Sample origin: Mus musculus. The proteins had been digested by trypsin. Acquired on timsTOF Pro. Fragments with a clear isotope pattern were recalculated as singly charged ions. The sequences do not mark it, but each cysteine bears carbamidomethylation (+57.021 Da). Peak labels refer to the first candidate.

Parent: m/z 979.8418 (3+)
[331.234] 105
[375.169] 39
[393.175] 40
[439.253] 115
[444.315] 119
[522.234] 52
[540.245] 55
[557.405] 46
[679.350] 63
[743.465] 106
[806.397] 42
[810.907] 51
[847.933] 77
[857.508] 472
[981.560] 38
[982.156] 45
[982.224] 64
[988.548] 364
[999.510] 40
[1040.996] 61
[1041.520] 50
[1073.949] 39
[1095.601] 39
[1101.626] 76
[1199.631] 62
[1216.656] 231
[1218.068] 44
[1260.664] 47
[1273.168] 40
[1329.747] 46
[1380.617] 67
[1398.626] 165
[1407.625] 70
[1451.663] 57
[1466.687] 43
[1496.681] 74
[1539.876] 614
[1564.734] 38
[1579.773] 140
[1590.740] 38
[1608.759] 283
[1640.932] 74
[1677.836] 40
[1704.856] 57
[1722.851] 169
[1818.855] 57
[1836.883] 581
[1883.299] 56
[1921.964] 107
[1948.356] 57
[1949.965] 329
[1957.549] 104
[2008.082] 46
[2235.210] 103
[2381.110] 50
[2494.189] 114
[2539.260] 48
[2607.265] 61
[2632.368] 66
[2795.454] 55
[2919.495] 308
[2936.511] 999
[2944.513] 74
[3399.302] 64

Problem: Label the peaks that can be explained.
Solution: 331.234: y(3), 444.315: y(4), 557.405: y(5), 743.465: y(7), 857.508: y(8), 988.548: y(9), 1101.626: y(10), 1216.656: y(11), 1329.747: y(12), 1539.876: y(14), 1640.932: y(15), 2008.082: y(18), 2235.210: y(20), 1199.631: y(21)^2, 1273.168: y(22)^2, 2632.368: y(23), 2795.454: y(24), 393.175: b(4), 540.245: b(5), 1398.626: b(12), 1608.759: b(14), 1836.883: b(16), 1949.965: b(17), 1040.996: b(18)^2, 2381.110: b(21), 2494.189: b(22), 2607.265: b(23), 375.169: b(4)-18, 522.234: b(5)-18, 1380.617: b(12)-18, 1590.740: b(14)-18, 1818.855: b(16)-18, 1921.964: a(17), 439.253: int PLLD

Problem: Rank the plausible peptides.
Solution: AAYSFYNIHTETPLLDLMNDALIIAK - 99%